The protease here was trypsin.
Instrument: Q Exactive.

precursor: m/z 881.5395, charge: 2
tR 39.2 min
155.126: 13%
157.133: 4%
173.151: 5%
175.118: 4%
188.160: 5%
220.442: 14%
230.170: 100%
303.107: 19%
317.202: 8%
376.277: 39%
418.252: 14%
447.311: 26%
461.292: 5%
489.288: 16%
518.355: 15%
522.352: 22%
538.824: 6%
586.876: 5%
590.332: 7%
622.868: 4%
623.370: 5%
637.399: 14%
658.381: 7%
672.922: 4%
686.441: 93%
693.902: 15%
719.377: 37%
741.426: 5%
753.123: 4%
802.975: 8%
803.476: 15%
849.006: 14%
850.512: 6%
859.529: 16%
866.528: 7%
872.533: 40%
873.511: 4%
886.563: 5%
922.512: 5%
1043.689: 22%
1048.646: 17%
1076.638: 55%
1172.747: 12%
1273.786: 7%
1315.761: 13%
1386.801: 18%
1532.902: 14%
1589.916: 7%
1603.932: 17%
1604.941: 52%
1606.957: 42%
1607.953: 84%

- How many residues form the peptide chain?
  A total of 11 residues.

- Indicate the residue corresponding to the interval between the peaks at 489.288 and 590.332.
  Subtraction gives 101.044, which matches the residue mass of threonine (T) (101.048).

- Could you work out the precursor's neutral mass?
  (m/z − 1.00728) × 2 = 1761.064 Da.

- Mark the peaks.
  230.170: tag ion; 686.441: y5; 1076.638: b6; 872.533: precursor-H2O++; 376.277: y1; 719.377: b5; 447.311: y2; 522.352: y6++; 1043.689: y6; 1386.801: b10; 1048.646: a6; 489.288: b3; 518.355: y3; 693.902: b10++; 418.252: b2; 637.399: y8++; 1315.761: b9; 1172.747: y7; 317.202: b1; 1273.786: y8; 590.332: b4; 658.381: b9++; 538.824: b6++; 586.876: y7++; 461.292: a3; 623.370: b8++ iso1; 622.868: b8++; 672.922: y9++

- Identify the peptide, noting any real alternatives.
  (tmt)-STATEK(tmt)PAAAK(tmt) (high)

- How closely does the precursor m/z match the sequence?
  From the calculated m/z, 881.5375, an error of +2.2 ppm follows.